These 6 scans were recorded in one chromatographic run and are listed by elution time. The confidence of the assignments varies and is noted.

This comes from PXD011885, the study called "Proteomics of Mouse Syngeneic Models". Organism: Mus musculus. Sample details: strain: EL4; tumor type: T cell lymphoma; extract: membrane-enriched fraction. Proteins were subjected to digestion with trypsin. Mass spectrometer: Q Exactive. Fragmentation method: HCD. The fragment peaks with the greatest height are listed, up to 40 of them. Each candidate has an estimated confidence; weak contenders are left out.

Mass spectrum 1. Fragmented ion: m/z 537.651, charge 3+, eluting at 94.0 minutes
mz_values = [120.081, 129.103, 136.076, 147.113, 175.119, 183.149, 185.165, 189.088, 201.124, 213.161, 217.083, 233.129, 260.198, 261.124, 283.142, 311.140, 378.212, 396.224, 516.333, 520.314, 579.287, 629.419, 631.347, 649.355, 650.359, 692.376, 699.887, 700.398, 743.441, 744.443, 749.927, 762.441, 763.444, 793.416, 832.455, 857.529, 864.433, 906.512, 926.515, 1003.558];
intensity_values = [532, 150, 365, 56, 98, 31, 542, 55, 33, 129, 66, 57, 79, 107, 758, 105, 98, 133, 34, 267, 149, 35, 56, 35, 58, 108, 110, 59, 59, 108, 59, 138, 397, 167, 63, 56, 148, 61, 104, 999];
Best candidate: LVIN(-nh3)GKPITIFQER
Certainty: medium, 70%
Competing matches: none of these (very low, 30%)
Assignments:
mz,ion
120.081,immonium F
175.119,y1
185.165,a2
213.161,b2
283.142,int(N(-nh3)GK)
396.224,int(IN(-nh3)GK)
579.287,y4
692.376,y5
699.887,y12++
793.416,y6
906.512,y7
1003.558,y8

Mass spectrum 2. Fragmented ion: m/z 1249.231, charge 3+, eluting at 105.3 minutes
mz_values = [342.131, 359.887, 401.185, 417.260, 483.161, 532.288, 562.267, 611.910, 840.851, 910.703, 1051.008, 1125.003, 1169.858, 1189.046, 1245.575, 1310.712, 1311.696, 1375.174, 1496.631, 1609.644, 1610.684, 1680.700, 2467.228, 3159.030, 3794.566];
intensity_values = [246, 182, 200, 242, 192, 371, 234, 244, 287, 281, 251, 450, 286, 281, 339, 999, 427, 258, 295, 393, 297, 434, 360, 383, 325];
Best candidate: PQLDSGGGGAGAGDDLGAPDELLAFQDEGEEQDDKNR with an M+2 precursor
Certainty: low, 60%
Competing matches: none of these (low, 40%)
Assignments:
mz,ion
417.260,y3
532.288,y4
840.851,y14++
1496.631,b18
1609.644,y13
1680.700,y14

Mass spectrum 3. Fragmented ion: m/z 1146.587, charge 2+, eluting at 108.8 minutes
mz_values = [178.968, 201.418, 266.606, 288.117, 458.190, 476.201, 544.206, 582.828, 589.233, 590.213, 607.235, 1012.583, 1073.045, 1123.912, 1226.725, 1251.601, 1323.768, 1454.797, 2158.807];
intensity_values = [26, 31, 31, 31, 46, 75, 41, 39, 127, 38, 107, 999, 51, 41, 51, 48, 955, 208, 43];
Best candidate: SM(ox)KTSSAEMPTIPLGSAVEAIR
Certainty: low, 55%
Competing matches: none of these (low, 45%)
Assignments:
mz,ion
288.117,int(SAE)
1012.583,y10
1226.725,y12
1323.768,y13
1454.797,y14

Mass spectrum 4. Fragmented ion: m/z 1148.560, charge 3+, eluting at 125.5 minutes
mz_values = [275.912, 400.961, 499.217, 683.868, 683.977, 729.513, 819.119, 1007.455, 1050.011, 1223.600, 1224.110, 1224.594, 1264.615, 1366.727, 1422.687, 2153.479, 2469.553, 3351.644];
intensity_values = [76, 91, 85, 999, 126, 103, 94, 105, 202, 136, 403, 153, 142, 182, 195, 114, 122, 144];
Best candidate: FVQ(deam)YETDLTFVGC(cam)VGMLDPPRPEVAAC(cam)ITR with an M+1 precursor
Certainty: low, 40%
Competing matches: FVQYETDLTFVGC(cam)VGMLDPPRPEVAAC(cam)ITR with an M+2 precursor (very low, 20%); none of these (low, 40%)
The extra dalton could be deamidation or an isotope peak.
Assignments (top candidate):
mz,ion
683.868,y12++
1050.011,y19++
1223.600,y22++
1224.110,y22++ isotope
1366.727,y12

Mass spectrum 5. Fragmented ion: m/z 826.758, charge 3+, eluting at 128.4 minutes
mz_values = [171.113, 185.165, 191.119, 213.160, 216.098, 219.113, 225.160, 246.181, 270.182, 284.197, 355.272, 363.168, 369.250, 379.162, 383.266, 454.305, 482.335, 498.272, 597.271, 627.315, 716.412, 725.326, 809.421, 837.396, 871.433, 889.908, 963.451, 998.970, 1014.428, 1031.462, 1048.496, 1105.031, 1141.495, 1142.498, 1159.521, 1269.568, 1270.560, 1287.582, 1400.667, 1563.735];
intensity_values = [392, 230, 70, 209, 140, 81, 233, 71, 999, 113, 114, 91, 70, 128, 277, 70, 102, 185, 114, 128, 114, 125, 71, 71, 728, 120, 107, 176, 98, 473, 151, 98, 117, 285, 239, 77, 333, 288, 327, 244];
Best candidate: GLVLVAFSQYLQQC(cam)PFDEHVK
Certainty: medium, 75%
Competing matches: none of these (very low, 25%)
Assignments:
mz,ion
171.113,b2
185.165,int(LV-CO)
191.119,int(AF-CO)
213.160,int(LV)
216.098,int(SQ)
219.113,int(AF)
246.181,y2
270.182,b3
284.197,int(LVA)
355.272,a4
363.168,int(FSQ)
379.162,int(SQY)
383.266,b4
482.335,b5
627.315,y5
725.326,int(PFDEHV)
837.396,y13-H2O++
871.433,y7
889.908,y14++
963.451,y15++
998.970,y16++
1014.428,y8-NH3
1031.462,y8
1048.496,y17++
1105.031,y18++
1142.498,y9-NH3
1159.521,y9
1269.568,y10-H2O
1270.560,y10-NH3
1287.582,y10
1400.667,y11
1563.735,y12

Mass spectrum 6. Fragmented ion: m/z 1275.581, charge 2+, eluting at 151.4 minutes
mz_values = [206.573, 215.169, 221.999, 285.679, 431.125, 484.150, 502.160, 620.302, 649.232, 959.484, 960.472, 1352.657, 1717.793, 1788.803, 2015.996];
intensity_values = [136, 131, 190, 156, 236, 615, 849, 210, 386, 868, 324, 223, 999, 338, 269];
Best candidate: C(pyrocam)GETAFIAPQC(cam)EMIPIEWVC(cam)R
Certainty: very low, 35%
Competing matches: none of these (medium, 65%)
Assignments:
mz,ion
431.125,b4
484.150,b5-H2O
502.160,b5
620.302,y4
649.232,b6
959.484,y7
1717.793,y13
1788.803,y14